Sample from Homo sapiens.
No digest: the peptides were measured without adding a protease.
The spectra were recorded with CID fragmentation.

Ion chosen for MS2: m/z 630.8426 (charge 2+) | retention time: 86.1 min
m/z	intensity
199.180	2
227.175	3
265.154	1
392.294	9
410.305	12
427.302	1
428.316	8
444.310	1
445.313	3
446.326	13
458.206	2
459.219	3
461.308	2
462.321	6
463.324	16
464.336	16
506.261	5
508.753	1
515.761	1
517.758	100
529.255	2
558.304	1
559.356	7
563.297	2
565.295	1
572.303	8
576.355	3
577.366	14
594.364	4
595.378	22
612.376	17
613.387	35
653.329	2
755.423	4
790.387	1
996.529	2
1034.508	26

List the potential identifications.
LLPFHFPGSFV (99%)

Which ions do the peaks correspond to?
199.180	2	a2
227.175	3	b2
265.154	1	y2
392.294	9	?
410.305	12	?
427.302	1	?
428.316	8	?
444.310	1	?
445.313	3	?
446.326	13	?
458.206	2	?
459.219	3	?
461.308	2	?
462.321	6	?
463.324	16	?
464.336	16	?
506.261	5	y5
508.753	1	y9-H2O^2
515.761	1	?
517.758	100	y9^2
529.255	2	internal PFHF
558.304	1	?
559.356	7	?
563.297	2	b10-H2O^2
565.295	1	y10-H2O^2
572.303	8	b10^2
576.355	3	?
577.366	14	?
594.364	4	?
595.378	22	?
612.376	17	?
613.387	35	?
653.329	2	y6
755.423	4	b6
790.387	1	y7
996.529	2	b9
1034.508	26	y9

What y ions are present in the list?
y2, y5, y6, y7 and y9.

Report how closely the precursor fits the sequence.
m/z (calc) = 630.8424; error = +0.3 ppm.